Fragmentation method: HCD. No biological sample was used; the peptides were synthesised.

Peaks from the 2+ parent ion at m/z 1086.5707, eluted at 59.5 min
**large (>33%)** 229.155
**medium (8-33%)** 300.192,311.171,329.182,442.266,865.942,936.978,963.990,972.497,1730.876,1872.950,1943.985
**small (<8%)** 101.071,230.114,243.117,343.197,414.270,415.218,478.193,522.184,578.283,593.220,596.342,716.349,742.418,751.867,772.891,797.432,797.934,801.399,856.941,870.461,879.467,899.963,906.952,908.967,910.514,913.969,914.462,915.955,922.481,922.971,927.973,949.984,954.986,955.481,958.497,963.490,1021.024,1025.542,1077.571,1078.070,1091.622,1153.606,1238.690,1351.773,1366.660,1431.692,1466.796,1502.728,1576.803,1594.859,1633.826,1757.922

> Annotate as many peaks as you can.
y2 +PL 229.155
y3 +A 300.192
y4 +D 415.218
y5 +Y 578.283
y11 1366.660
y13 +PI 1576.803
y14 +G 1633.826
y15 +P 1730.876
y15++ 865.942
y16++ +L 922.481
b3 +VTQ 329.182
b4 +L 442.266
b6 +PG 596.342
b10 1091.622
b11 +F 1238.690
b12 +L 1351.773
b13 +D 1466.796
b14 +Q 1594.859
b14++ 797.934
b15 +Y 1757.922
b15++ 879.467
b16 +D 1872.950
b16++ 936.978
b17 +A 1943.985
b17++ 972.497
b18++ +P 1021.024
y15-H2O++ 856.941
y16-NH3++ 913.969
b3-H2O 311.171
b15-H2O++ 870.461
b16-H2O++ 927.973
b17-H2O++ 963.490
b17-NH3++ 963.990
a4 414.270
parent-H2O++ 1077.571
internal TQ 230.114
internal TQL 343.197
internal QYDA 478.193
internal DQYD 522.184
imm. Q 101.071
y16-NH3++ isotope 914.462
parent-H2O++ isotope 1078.070

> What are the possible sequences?
VTQLPGPIREFLDQYDAPL
Conf.: almost certain

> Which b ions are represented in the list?
b3, b4, b6, b10, b11, b12, b13, b14, b15, b16, b17 and b18.

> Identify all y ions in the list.
y2, y3, y4, y5, y11, y13, y14, y15 and y16.